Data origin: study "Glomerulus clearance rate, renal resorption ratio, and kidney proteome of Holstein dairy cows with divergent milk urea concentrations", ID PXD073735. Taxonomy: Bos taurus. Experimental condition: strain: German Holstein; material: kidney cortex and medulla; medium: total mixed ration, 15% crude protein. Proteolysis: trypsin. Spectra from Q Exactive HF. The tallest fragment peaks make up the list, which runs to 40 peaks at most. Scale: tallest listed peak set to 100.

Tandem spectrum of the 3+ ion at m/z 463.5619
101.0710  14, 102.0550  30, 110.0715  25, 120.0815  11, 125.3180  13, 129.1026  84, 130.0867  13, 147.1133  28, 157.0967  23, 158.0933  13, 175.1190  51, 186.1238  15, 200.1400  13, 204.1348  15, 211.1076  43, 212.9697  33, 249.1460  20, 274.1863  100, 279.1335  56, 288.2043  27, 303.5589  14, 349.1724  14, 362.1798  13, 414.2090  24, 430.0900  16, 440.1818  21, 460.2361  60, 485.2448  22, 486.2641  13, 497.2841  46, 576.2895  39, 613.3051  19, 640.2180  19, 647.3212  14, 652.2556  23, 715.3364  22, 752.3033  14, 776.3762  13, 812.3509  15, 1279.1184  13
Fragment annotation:
175.1190: y1
576.2895: y4
102.0550: imm E
288.2043: y2
414.2090: b3
485.2448: b4
613.3051: b5
647.3212: y5
101.0710: imm Q
158.0933: y1-NH3
776.3762: y6
Candidates, best first:
  RQEAQEAC(+71.04)NLR: 0.99
Modified residues: propionamide on C8 | Calculated monoisotopic mass: 1387.6626 Da | Bonds covered: 7 of 10 | From protein: C-type lectin domain family 14 member A (CLEC14A, Q148M5) | Stretches of unproven order: R1-E3, C8-N9